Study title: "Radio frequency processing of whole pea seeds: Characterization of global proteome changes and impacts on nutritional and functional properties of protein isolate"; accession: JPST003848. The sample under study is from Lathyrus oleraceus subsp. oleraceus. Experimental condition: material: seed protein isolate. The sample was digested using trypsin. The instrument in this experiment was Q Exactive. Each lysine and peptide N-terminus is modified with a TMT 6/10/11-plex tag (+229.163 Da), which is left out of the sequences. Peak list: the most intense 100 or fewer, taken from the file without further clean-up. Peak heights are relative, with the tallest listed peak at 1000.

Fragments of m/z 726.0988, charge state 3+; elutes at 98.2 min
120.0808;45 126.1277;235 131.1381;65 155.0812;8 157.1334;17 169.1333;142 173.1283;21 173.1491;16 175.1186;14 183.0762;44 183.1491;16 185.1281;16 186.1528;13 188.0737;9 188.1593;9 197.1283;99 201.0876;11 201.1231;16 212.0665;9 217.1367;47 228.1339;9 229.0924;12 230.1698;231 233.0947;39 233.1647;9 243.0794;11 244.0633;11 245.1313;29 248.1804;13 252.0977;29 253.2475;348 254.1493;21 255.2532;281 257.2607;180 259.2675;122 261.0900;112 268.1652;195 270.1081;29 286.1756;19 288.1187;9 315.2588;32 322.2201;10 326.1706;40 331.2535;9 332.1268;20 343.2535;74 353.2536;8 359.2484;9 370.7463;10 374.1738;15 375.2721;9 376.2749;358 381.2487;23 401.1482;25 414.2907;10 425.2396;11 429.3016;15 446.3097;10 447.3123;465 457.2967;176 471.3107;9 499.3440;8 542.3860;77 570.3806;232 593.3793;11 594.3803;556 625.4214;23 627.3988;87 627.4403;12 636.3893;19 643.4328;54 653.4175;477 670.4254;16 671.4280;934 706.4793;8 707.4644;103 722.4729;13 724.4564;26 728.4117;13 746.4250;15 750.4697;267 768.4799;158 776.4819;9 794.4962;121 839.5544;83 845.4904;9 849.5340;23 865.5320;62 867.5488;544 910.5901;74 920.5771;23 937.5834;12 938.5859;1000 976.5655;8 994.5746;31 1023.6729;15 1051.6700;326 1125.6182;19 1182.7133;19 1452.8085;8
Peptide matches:
- LNLTPVALMEASLFAK: high
PTMs: only the fixed ones
Formula: C95[13C]8H172N20[15N]2O26S
Theoretical neutral mass: 2175.2743 Da
Mass error: +0.1 ppm
Share of listed intensity explained: 83%
Bonds covered: 15 of 15
Protein: Glutathione reductase, cytosolic (Q43621)
Location: 342-357
Taxon: Pisum sativum
Residues whose order the peaks leave open: none
Peaks accounted for:
ion	m/z
imm F	120.0808
reporter ion	126.1277
reporter ion	131.1381
internal-AL-CO	157.1334
internal-PV-CO	169.1333
internal-SL-CO	173.1283
internal-EA-H2O	183.0762
internal-AL	185.1281
internal-PV	197.1283
internal-EA	201.0876
internal-SL	201.1231
internal-LM-CO	217.1367
internal-NL	228.1339
intact tag	230.1698
internal-ME-CO	233.0947
internal-ME-H2O	243.0794
internal-LM	245.1313
internal-ME	261.0900
internal-PVA	268.1652
internal-EAS-H2O	270.1081
internal-EAS	288.1187
a1	315.2588
internal-MEA	332.1268
b1	343.2535
y1-NH3	359.2484
internal-LME	374.1738
y1	376.2749
internal-PVAL	381.2487
a2	429.3016
y2	447.3123
b2	457.2967
a3	542.3860
b3	570.3806
y3	594.3803
a4	643.4328
b4-H2O	653.4175
b4	671.4280
y4	707.4644
b5-H2O	750.4697
b5	768.4799
y5-H2O	776.4819
y5	794.4962
a6	839.5544
b6-H2O	849.5340
y6	865.5320
b6	867.5488
a7	910.5901
b7-H2O	920.5771
b7	938.5859
y7-H2O	976.5655
y7	994.5746
a8	1023.6729
b8	1051.6700
y8	1125.6182
b9	1182.7133